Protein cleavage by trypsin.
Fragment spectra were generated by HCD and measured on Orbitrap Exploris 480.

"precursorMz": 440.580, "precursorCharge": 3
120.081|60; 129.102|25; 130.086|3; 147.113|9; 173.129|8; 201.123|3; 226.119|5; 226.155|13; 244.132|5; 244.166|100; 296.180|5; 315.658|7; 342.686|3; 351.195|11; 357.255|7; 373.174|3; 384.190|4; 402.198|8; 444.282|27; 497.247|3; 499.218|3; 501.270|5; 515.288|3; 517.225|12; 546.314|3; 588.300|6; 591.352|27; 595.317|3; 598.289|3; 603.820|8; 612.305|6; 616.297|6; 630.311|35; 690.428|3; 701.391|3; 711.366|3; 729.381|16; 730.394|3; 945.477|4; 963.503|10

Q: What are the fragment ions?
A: 120.081 imm F, 129.102 y(1)-18, 130.086 y(1)-17, 147.113 y(1), 201.123 a(2), 226.155 y(2)-18, 244.132 int. DK, 244.166 y(2), 296.180 y(5)(2+), 315.658 b(6)(2+), 357.255 y(3), 373.174 int. GTDV, 402.198 int. DKGT, 444.282 y(4), 515.288 b(5), 546.314 y(10)(2+), 591.352 y(5), 595.317 y(11)-17(2+), 603.820 y(11)(2+), 612.305 b(6)-18, 630.311 b(6), 690.428 y(6), 711.366 b(7)-18, 729.381 b(7), 945.477 b(9)-18, 963.503 y(9)

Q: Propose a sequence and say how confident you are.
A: IDKGTDVFSIPK (99%)

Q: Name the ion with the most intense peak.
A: m/z 244.166 is labelled y(2), which refers to the last 2 residues (PK), charge 1+.

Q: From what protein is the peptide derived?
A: Putative transcriptional regulatory protein MMP0086 (MMP0086, Q6M132, Methanococcus maripaludis), residues 68 to 79.